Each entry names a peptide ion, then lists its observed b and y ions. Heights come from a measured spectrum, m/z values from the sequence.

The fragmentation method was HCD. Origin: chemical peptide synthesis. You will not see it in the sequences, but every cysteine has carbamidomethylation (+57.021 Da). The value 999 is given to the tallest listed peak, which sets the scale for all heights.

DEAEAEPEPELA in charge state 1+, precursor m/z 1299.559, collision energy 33
203.139 ... 60 = y2
245.077 ... 140 = b2
316.114 ... 190 = b3
332.182 ... 30 = y3
429.234 ... 999 = y4
445.157 ... 140 = b4
516.194 ... 130 = b5
558.277 ... 20 = y5
645.236 ... 70 = b6
655.330 ... 340 = y6
742.289 ... 20 = b7
871.332 ... 20 = b8

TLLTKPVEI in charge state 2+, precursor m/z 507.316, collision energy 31
132.102 ... 240 = y1
215.139 ... 909 = b2
261.145 ... 100 = y2
328.223 ... 80 = b3
360.213 ... 20 = y3
429.271 ... 50 = b4
457.266 ... 999 = y4
557.366 ... 20 = b5
585.361 ... 250 = y5
686.408 ... 420 = y6
753.487 ... 50 = b7
799.492 ... 999 = y7
882.529 ... 70 = b8
912.576 ... 30 = y8

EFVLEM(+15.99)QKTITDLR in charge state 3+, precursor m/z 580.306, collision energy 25
252.642 ... 10 = y4++
277.118 ... 130 = b2
288.203 ... 310 = y2
376.187 ... 40 = b3
423.756 ... 10 = y7++
504.278 ... 180 = y4
561.303 ... 260 = y9++
625.824 ... 649 = y10++
682.366 ... 999 = y11++
718.409 ... 80 = y6
731.900 ... 539 = y12++
805.435 ... 40 = y13++

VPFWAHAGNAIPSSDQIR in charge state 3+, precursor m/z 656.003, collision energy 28
175.119 ... 70 = y1
197.128 ... 40 = b2
344.197 ... 10 = b3
401.706 ... 360 = y7++
416.262 ... 50 = y3
458.248 ... 10 = y8++
490.741 ... 180 = b9++
526.259 ... 460 = b10++
582.801 ... 40 = b11++
618.321 ... 50 = y5
683.347 ... 10 = y13++
705.353 ... 90 = y6
738.372 ... 20 = b6
802.405 ... 999 = y7
809.409 ... 20 = b7
885.440 ... 30 = y16++
915.489 ... 30 = y8
933.966 ... 20 = y17++
980.474 ... 20 = b9
1051.511 ... 160 = b10
1164.595 ... 60 = b11

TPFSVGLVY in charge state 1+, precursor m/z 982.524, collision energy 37
182.081 ... 59 = y1
199.108 ... 940 = b2
281.150 ... 157 = y2
346.176 ... 862 = b3
433.208 ... 999 = b4
532.277 ... 78 = b5
589.298 ... 392 = b6
702.382 ... 78 = b7

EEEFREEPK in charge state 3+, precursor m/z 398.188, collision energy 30
147.113 ... 230 = y1
244.166 ... 999 = y2
259.092 ... 30 = b2
329.680 ... 240 = y5++
373.208 ... 20 = y3
403.214 ... 490 = y6++
467.735 ... 380 = y7++
502.251 ... 50 = y4
532.256 ... 110 = y8++
691.305 ... 330 = b5
805.420 ... 20 = y6
820.347 ... 80 = b6